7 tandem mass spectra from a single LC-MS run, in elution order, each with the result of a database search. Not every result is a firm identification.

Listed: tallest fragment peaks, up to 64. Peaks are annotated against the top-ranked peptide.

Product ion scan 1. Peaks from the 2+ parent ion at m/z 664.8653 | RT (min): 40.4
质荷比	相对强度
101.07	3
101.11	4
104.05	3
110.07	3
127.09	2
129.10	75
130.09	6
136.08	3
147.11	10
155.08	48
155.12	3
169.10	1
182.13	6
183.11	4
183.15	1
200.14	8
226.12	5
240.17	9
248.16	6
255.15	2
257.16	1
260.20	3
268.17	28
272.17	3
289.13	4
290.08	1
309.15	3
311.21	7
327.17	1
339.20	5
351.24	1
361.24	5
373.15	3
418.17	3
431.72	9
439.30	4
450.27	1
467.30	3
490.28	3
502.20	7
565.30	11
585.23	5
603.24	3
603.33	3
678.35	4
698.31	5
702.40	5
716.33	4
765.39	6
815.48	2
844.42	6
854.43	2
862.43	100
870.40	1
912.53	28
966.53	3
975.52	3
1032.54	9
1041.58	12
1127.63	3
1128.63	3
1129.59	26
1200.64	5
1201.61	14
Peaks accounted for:
y1 +K 147.11
y2 +L 260.20
y3 +T 361.24
y4 +E 490.28
y6 +GM 678.35
y7 +S 765.39
y8 +P 862.43
y8++ 431.72
y9 +I 975.52
y10 +G 1032.54
y11 +P 1129.59
y11++ 565.30
y12 +A 1200.64
b2 +KA 200.14
b5 +PGI 467.30
y1-H2O 129.10
y1-NH3 130.09
y8-H2O 844.42
b2-H2O 182.13
b2-NH3 183.11
b5-NH3 450.27
a1 101.11
a5 439.30
int(PG-CO) 127.09
int(PG) 155.08
int(AP) 169.10
int(APG) 226.12
int(PGI) 268.17
int(APGI) 339.20
int(PSGM) 373.15
int(PSGME) 502.20
int(PSGMET) 603.24
imm. M 104.05
Peptide matches:
1. KAPGIPSGMETLK 99%
Chemical formula: C58H101N15O18S

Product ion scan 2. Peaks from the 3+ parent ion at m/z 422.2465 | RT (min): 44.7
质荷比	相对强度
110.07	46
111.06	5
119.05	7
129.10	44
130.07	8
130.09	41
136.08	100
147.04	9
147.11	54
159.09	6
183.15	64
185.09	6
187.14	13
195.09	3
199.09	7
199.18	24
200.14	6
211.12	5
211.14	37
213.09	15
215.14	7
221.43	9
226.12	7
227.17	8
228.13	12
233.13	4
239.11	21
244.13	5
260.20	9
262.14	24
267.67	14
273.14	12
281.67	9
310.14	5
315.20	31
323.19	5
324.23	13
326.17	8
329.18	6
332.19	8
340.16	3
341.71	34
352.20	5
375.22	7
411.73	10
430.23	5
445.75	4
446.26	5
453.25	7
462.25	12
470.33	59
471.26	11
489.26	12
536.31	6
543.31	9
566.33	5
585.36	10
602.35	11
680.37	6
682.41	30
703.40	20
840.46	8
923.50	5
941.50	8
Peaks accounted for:
y1 +K 147.11
y2 +D 262.14
y3 +L 375.22
y4 +N 489.26
y5 +L 602.35
y6 +T 703.40
y7 +H 840.46
y8 +T 941.50
y8++ 471.26
b2 +PL 211.14
b3 +I 324.23
b5++ +TH 281.67
b6++ +T 332.19
b8++ +LN 445.75
y1-H2O 129.10
y1-NH3 130.09
y2-H2O 244.13
y7-H2O++ 411.73
y8-H2O 923.50
y8-H2O++ 462.25
b6-H2O++ 323.19
a2 183.15
int(IT-CO) 187.14
int(LI-CO) 199.18
int(LN-CO) 200.14
int(TH-CO) 211.12
int(IT) 215.14
int(LI) 227.17
int(LN) 228.13
int(TH) 239.11
int(TLN) 329.18
int(THT) 340.16
int(ITH) 352.20
int(ITHT) 453.25
imm. H 110.07
Peptide matches:
1. PLITHTLNLDK 99%
Chemical formula: C57H97N15O17

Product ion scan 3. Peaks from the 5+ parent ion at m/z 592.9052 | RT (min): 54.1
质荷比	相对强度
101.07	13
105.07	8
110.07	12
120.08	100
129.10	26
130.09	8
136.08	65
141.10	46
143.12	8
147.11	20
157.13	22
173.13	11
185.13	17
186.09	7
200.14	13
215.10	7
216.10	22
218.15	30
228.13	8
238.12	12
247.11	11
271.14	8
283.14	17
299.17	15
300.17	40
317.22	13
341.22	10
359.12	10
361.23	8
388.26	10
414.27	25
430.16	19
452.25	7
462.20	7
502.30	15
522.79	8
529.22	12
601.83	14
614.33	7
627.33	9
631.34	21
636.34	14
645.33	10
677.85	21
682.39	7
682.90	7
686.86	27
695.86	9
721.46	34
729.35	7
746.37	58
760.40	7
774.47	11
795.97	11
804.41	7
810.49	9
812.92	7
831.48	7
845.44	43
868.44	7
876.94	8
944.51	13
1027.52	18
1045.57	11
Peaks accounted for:
y1 +K 147.11
y2 +A 218.15
y3 +V 317.22
y4 +A 388.26
y5 +N 502.30
y6 +E 631.34
y7 +D 746.37
y8 +V 845.44
y9 +V 944.51
b11++ 601.83
b13++ +ST 695.86
b15++ +FS 812.92
b16++ +Q 876.94
y1-H2O 129.10
y1-NH3 130.09
y2-H2O 200.14
y7-NH3 729.35
b12-H2O++ 636.34
b13-H2O++ 686.86
b14-H2O++ 760.40
int(NA) 186.09
int(VD) 215.10
int(SQ) 216.10
int(DEN) 359.12
int(DENA) 430.16
imm. Q 101.07
imm. H 110.07
imm. F 120.08
imm. Y 136.08
Peptide matches:
1. [Carbamyl]-SGKPIHHFVGVSTFSQYTVVDENAVAK 99%
Chemical formula: C133H202N36O41

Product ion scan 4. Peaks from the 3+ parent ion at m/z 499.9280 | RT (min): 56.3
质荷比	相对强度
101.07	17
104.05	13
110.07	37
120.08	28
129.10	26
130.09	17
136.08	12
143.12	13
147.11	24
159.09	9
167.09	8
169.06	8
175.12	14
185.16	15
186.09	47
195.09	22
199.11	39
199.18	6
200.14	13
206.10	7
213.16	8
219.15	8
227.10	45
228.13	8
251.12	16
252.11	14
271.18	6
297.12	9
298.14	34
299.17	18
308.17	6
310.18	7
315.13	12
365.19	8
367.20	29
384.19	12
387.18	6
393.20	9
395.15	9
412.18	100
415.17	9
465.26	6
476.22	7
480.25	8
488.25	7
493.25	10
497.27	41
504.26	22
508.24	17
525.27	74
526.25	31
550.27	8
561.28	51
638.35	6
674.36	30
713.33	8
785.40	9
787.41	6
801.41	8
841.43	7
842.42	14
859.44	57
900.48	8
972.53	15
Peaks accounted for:
y1 +K 147.11
y2 +Y 310.18
y3 +G 367.20
y4 +H 504.26
y5 +G 561.28
y6 +I 674.36
y8 +GQ 859.44
y9 +L 972.53
b2 +PE 227.10
b3 +A 298.14
b4 +N 412.18
b5 +I 525.27
b6 +L 638.35
y1-H2O 129.10
y1-NH3 130.09
y7-NH3 785.40
y7-NH3++ 393.20
y8-NH3 842.42
b4-NH3 395.15
b5-NH3 508.24
a2 199.11
a4 384.19
a5 497.27
int(GH-CO) 167.09
int(AN) 186.09
int(GH) 195.09
int(NI-CO) 200.14
int(NI) 228.13
int(GHG) 252.11
int(EAN-H2O) 297.12
int(ANI) 299.17
int(IGH) 308.17
int(EAN) 315.13
int(GHGY) 415.17
imm. Q 101.07
imm. H 110.07
imm. Y 136.08
Peptide matches:
1. PEANILGQIGHGYK as its M+1 isotope 80%
2. PEAN[Deamidated]ILGQIGHGYK 10%

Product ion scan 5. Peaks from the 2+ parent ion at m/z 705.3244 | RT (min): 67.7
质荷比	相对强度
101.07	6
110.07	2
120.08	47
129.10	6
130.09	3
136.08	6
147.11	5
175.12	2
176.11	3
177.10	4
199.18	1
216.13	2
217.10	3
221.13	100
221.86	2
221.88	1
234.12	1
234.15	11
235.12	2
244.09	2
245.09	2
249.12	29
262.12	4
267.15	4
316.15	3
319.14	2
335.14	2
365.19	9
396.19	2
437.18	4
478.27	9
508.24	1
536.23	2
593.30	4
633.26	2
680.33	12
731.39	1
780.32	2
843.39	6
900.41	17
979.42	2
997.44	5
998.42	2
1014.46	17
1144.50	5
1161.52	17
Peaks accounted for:
y1 +K 147.11
y2 +S 234.15
y3 +M 365.19
y4 +L 478.27
y5 +D 593.30
y6 +S 680.33
y7 +Y 843.39
y8 +G 900.41
y9 +N 1014.46
y10 +F 1161.52
b2 +TF 249.12
b3 +F 396.19
y1-H2O 129.10
y1-NH3 130.09
y2-H2O 216.13
y9-NH3 997.44
y10-NH3 1144.50
a2 221.13
int(FN-CO) 234.12
int(FN) 262.12
int(SDL) 316.15
int(FNG) 319.14
int(NGY) 335.14
imm. F 120.08
imm. Y 136.08
Peptide matches:
1. TFFNGYSDLMSK 99%
Chemical formula: C64H92N14O20S

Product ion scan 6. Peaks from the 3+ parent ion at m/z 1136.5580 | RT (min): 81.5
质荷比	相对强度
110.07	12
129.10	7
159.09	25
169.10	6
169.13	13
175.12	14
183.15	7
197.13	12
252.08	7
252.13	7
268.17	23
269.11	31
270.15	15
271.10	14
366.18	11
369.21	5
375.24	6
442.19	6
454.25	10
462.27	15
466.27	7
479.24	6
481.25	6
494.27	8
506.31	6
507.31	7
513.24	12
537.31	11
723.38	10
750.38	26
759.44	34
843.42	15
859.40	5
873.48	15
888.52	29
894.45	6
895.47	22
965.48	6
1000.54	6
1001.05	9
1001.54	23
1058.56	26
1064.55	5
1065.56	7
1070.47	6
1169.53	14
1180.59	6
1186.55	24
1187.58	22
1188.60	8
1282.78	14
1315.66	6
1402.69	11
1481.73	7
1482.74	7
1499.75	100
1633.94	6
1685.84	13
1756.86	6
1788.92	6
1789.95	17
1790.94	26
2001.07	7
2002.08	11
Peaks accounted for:
y1 +R 175.12
y3 +SI 375.24
y4 +S 462.27
y7 +PSL 759.44
y8 +N 873.48
y9 +Q 1001.54
y10 +G 1058.56
y12 +QE 1315.66
y13 +S 1402.69
y14 +P 1499.75
y14++ 750.38
y15 +W 1685.84
y15++ 843.42
y16 +A 1756.86
b8 859.40
b11 +NNV 1186.55
y14-H2O 1481.73
b11-NH3 1169.53
int(PA) 169.10
int(VP-CO) 169.13
int(VP) 197.13
int(PAT-H2O) 252.13
int(VPA) 268.17
int(PAT) 270.15
int(VPAT) 369.21
int(PSQE) 442.19
int(PVAW) 454.25
int(PATPV) 466.27
int(PATPVA) 537.31
imm. W 159.09
y14-H2O M+1 1482.74
Peptide matches:
1. ATSDWLNANNVPATPVAWPSQEGQNPSLSSIR 90%
Chemical formula: C148H227N43O50

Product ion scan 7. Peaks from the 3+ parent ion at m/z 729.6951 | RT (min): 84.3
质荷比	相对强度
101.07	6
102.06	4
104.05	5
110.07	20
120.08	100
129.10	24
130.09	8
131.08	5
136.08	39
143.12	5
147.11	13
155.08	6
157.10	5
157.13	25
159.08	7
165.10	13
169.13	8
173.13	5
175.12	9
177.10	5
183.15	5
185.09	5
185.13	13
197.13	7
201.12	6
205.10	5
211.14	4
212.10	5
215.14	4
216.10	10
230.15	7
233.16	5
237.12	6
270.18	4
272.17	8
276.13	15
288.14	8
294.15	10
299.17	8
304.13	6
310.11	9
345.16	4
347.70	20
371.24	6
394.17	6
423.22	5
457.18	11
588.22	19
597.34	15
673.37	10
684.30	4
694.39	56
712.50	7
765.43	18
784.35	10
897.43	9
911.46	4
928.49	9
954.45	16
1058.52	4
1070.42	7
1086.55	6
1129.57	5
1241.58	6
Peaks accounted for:
y1 +R 175.12
y2 +P 272.17
y3 +V 371.24
y5 +PE 597.34
y5++ 299.17
y6 +P 694.39
y6++ 347.70
y7 +A 765.43
y8 +Y 928.49
y10 +GT 1086.55
b3 +DGH 310.11
b4 +F 457.18
b5 +M 588.22
b7 +PV 784.35
b8 +L 897.43
b9 +G 954.45
y8-NH3 911.46
b12-H2O 1241.58
int(GT-CO) 131.08
int(GT) 159.08
int(PV-CO) 169.13
int(GF-CO) 177.10
int(PV) 197.13
int(GF) 205.10
int(VLG) 270.18
int(PPEV) 423.22
imm. E 102.06
imm. M 104.05
imm. H 110.07
imm. F 120.08
imm. Y 136.08
Peptide matches:
1. DGHFMPVLGFGTYAPPEVPR 99%
Chemical formula: C102H147N25O27S

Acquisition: Biological source: Homo sapiens. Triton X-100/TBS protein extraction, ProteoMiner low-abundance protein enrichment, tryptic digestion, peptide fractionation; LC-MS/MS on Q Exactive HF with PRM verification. These are HCD spectra.